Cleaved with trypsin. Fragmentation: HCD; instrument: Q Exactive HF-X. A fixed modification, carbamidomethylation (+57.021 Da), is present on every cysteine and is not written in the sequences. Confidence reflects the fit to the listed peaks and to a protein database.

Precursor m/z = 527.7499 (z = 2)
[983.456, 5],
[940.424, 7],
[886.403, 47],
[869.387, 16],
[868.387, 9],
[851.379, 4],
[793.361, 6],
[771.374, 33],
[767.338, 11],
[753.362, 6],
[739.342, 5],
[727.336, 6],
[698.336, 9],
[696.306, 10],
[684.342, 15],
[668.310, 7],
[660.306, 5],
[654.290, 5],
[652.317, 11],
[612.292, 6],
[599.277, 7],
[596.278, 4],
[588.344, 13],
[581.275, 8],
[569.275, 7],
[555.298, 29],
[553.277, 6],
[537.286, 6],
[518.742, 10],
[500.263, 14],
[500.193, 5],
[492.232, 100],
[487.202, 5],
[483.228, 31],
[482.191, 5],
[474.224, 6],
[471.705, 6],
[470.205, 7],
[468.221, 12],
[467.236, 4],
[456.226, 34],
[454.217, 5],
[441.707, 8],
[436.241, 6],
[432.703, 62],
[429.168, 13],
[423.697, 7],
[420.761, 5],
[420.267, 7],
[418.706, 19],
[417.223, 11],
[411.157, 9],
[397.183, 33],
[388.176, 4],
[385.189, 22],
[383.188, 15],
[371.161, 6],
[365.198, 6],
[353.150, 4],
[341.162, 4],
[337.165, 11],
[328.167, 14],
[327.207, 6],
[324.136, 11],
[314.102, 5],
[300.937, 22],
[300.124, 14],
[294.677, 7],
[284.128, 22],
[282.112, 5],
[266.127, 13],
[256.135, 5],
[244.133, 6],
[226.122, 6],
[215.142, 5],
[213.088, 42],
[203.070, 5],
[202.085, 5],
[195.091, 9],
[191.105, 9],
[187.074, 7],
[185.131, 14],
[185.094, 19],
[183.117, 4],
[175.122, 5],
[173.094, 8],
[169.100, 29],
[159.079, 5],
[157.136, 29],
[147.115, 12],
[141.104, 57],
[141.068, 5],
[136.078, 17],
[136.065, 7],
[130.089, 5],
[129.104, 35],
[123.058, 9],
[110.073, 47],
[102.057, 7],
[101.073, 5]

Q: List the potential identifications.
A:
#1 APDSEVAGHAT (confidence 99%)

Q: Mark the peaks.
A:
mz,ion
102.057,y1-H2O
110.073,imm(H)
141.104,a2
169.100,b2
173.094,y2-H2O
185.094,internal PD-CO
191.105,y2
195.091,internal GH
203.070,internal DS
213.088,internal PD
256.135,a3
266.127,internal AGH
282.112,internal PDS-H2O
284.128,b3
300.124,internal PDS
328.167,y3
337.165,internal AGHA
353.150,b4-H2O
365.198,internal VAGH
371.161,b4
385.189,y4
423.697,b9-H2O 2+
429.168,internal PDSE
432.703,b9 2+
456.226,y5
468.221,b10 2+
482.191,b5-H2O
483.228,y10-H2O 2+
492.232,y10 2+
518.742,precursor-H2O 2+
537.286,y6-H2O
555.298,y6
599.277,b6
684.342,y7
727.336,b8
753.362,y8-H2O
771.374,y8
868.387,y9-H2O
886.403,y9
983.456,y10

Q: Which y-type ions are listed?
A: y2, y3, y4, y5, y6, y7, y8, y9 and y10.

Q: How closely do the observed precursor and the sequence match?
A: A theoretical m/z of 527.7436 puts the error at +11.9 ppm.

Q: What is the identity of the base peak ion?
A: For m/z 492.232, the assignment is y10 2+: the last 10 residues (PDSEVAGHAT), charge 2+.

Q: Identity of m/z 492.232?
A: m/z 492.232 is y10 2+: the last 10 residues (PDSEVAGHAT), charge 2+.